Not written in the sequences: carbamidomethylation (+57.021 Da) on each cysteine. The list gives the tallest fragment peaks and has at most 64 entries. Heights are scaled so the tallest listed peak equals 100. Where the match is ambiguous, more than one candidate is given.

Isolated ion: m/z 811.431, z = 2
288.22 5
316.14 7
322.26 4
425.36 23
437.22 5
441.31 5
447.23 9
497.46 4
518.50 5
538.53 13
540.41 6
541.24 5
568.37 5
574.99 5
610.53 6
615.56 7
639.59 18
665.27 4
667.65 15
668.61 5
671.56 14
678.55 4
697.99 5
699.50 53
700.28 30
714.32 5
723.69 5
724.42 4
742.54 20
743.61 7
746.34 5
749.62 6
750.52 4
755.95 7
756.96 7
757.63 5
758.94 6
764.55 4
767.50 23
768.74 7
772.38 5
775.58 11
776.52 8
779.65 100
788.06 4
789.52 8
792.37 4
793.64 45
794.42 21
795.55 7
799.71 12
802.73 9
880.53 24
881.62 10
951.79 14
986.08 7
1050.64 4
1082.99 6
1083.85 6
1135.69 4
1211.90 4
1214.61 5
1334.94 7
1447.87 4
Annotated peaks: 288.22 = y_2, 425.36 = y_3, 538.53 = y_4, 639.59 = y_5, 767.50 = y_6, 880.53 = y_7, 951.79 = y_8, 615.56 = y_10^2, 699.50 = y_12^2, 322.26 = b_3, 540.41 = b_5, 671.56 = b_6, 742.54 = b_7, 1334.94 = b_12, 1447.87 = b_13, 749.62 = y_6-H2O, 1211.90 = y_10-H2O, 724.42 = b_7-H2O, 802.73 = precursor-H2O^2, 743.61 = b_7 M+1, 881.62 = y_7 M+1
Likeliest peptide: (-17.03)-QLPAM(+15.99)MALQTLHLR - highly likely; (-17.03)-QLPAMM(+15.99)ALQTLHLR - less likely
Positional isomers that this scan does not fully resolve.
Modifications: cyclisation to pyroglutamate on the N-terminus and oxidation on M5 | Calculated monoisotopic mass: 1620.8480 Da | Explained intensity: 39% | Bonds covered: 12 of 13 | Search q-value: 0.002 | Residues whose order the peaks leave open: Q1-L2

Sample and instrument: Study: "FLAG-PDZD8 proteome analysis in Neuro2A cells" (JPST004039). Sample origin: Mus musculus. Sample conditions: strain: Neuro2A; material: cells; extract: anti-FLAG immunoprecipitate. Proteolysis: trypsin. Instrument: LTQ Orbitrap. Expect fragment mass errors of up to 0.5 m/z.